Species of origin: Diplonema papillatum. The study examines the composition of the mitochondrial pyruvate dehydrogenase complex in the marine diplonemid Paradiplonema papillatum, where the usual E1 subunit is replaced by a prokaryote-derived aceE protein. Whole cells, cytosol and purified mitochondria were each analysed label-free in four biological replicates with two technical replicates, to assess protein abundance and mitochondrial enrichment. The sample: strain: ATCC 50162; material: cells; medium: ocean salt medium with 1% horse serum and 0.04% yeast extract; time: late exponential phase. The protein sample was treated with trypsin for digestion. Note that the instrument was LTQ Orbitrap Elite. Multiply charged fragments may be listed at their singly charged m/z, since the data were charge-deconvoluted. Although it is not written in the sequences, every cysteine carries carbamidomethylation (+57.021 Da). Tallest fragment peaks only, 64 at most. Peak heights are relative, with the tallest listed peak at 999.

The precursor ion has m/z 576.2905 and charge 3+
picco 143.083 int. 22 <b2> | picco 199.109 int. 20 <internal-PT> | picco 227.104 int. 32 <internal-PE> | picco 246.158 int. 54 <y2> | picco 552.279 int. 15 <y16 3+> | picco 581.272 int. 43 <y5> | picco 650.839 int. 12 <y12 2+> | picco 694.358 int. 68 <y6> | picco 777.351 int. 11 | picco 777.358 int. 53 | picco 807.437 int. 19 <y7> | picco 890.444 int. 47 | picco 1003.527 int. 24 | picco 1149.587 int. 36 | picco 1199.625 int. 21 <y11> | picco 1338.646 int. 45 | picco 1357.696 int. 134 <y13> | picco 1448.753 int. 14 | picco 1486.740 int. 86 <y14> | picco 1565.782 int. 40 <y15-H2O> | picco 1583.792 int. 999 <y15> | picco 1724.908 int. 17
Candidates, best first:
1. AAPEGTGPTHIIGYDAR as its M+1 isotope: almost certain
Molecular formula: C75H116N22O25
Theoretical neutral mass: 1724.8482 Da
Bond coverage: 10 of 16
Measured neutral mass: 1725.850 Da (M+1 peak)